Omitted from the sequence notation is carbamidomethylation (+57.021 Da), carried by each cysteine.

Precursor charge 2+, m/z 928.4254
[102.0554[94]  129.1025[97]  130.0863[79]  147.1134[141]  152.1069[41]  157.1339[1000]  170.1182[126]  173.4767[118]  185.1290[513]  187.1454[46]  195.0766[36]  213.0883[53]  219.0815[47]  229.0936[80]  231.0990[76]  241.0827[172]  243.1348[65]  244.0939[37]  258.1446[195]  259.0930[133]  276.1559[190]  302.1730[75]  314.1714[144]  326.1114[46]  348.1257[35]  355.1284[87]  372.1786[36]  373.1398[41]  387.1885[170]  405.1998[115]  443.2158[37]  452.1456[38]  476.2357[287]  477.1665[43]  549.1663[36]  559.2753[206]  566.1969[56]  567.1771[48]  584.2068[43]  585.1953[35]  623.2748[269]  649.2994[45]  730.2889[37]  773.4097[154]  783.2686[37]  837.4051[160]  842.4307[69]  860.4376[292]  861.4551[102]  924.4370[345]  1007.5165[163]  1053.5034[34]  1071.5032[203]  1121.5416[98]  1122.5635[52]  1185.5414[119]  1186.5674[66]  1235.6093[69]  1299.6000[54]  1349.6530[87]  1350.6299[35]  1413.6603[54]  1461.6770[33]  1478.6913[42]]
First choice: AIEENNNFSK(hib)M(ox)AEEK
Posterior probability: 75%
Lower-ranked matches: ALEENNNFSK(hib)M(ox)AEEK (prob. 15%)
Precursor neutral mass: 1854.836 Da
Peak labels (best match): 147.1134 (y1), 276.1559 (y2), 405.1998 (y3), 476.2357 (y4), 623.2748 (y5), 837.4051 (y6), 924.4370 (y7), 1071.5032 (y8), 1185.5414 (y9), 1299.6000 (y10), 185.1290 (b2), 314.1714 (b3), 443.2158 (b4), 129.1025 (y1-H2O), 130.0863 (y1-NH3), 258.1446 (y2-H2O), 387.1885 (y3-H2O), 559.2753 (y5-CH4SO), 773.4097 (y6-CH4SO), 860.4376 (y7-CH4SO), 1053.5034 (y8-H2O), 157.1339 (a2), 219.0815 (internal M(ox)A), 229.0936 (internal NN), 231.0990 (internal EE-CO), 241.0827 (internal EE-H2O), 243.1348 (internal IE), 244.0939 (internal EN), 259.0930 (internal EE), 302.1730 (internal SK(hib)), 348.1257 (internal M(ox)AE), 372.1786 (internal IEE), 477.1665 (internal M(ox)AEE), 102.0554 (Imm-E)

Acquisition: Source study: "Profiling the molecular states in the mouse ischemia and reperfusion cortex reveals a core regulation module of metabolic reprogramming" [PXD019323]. The sample was obtained from Mus musculus. Enzyme used for proteolysis: trypsin. Data were collected with HCD fragmentation on Q Exactive Plus.